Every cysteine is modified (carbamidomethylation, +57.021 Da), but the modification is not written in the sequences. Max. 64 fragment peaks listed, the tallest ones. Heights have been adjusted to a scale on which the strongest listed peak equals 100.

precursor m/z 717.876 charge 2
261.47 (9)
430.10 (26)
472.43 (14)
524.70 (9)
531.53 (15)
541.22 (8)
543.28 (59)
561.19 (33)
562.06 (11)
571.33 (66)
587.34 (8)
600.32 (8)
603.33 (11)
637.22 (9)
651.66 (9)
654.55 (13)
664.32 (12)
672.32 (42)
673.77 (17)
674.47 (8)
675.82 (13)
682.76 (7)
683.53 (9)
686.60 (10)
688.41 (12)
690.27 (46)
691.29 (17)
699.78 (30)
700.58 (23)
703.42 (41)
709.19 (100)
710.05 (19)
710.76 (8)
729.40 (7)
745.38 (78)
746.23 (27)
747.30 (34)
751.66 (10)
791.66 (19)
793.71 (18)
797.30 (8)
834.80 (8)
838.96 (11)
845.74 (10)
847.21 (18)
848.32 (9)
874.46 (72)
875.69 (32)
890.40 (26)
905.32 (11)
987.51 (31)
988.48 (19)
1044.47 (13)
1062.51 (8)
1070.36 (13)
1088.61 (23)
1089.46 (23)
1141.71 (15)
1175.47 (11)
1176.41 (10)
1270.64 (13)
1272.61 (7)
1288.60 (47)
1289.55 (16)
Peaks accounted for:
ion	m/z
parent-H2O++	709.19
y7+	745.38
y8+	874.46
b6-H2O+	543.28
b13+	1288.60
b7+	690.27
b7-H2O+	672.32
b8+	747.30
b6+	561.19
y9+	987.51
y7+ isotope	746.23
b5-H2O+	430.10
y10+	1088.61
y9+ isotope	988.48
b7+ isotope	691.29
b13+ isotope	1289.55
y4+	472.43
b13-H2O+	1270.64
b11-H2O+	1044.47
y6+	688.41
b12+	1175.47
b6+ isotope	562.06
b12+ isotope	1176.41
y5+	587.34
y13++	674.47
b11+	1062.51
y12-H2O+	1272.61
b8-H2O+	729.40
Putative IDs:
#1 SGAMTIEGTDVLLK (confidence 0.99)
Elemental formula: C61H107N15O22S; Bond coverage: 11 of 13

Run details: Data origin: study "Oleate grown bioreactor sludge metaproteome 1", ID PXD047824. Conditions of this sample: organism: bioreactor sludge microbial community; material: anaerobic bioreactor sludge; treatment: oleate (C18:1); medium: oleate; extract: SDS-PAGE gel fraction, trypsin digest; method: nanoLC-MS/MS, LTQ-Orbitrap. Proteolysis was carried out with trypsin. For these spectra the fragmentation method was CID. Fragment tolerance: 0.5 m/z.